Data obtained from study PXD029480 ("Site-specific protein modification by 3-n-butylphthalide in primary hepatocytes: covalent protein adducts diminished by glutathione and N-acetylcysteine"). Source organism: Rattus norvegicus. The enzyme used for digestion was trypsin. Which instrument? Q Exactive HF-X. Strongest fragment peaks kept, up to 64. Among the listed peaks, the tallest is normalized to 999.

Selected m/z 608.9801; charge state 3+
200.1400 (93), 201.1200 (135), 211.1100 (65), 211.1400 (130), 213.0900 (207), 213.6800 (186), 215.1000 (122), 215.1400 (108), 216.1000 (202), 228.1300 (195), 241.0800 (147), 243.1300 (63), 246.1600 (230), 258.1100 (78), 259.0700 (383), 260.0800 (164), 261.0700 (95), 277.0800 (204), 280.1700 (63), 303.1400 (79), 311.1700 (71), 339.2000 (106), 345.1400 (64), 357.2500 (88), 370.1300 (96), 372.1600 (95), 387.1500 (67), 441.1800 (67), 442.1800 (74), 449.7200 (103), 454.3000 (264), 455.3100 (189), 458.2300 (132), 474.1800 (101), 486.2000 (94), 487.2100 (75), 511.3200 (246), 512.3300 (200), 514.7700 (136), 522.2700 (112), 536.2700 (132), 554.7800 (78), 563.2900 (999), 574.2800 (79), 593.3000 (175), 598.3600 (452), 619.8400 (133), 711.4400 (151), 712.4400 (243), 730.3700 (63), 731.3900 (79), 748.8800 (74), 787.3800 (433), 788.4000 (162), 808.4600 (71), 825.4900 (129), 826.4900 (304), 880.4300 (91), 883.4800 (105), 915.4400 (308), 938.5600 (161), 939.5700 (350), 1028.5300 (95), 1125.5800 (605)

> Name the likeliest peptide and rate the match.
1. LSQEEIPLQGHAFEAR, high, 99%

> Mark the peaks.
{"246.1600": "y2+", "522.2700": "y4+", "593.3000": "y5+", "730.3700": "y6+", "787.3800": "y7+", "915.4400": "y8+", "1028.5300": "y9+", "514.7700": "y9++", "1125.5800": "y10+", "563.2900": "y10++", "619.8400": "y11++", "748.8800": "y13++", "201.1200": "b2+", "458.2300": "b4+", "449.7200": "y8-NH3++", "554.7800": "y10-NH3++", "311.1700": "b3-H2O+", "345.1400": "internal SQE", "387.1500": "internal QEE"}

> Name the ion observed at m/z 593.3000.
Assignment for m/z 593.3000: y5+, i.e. the last 5 residues (AFEAR), charge 1+.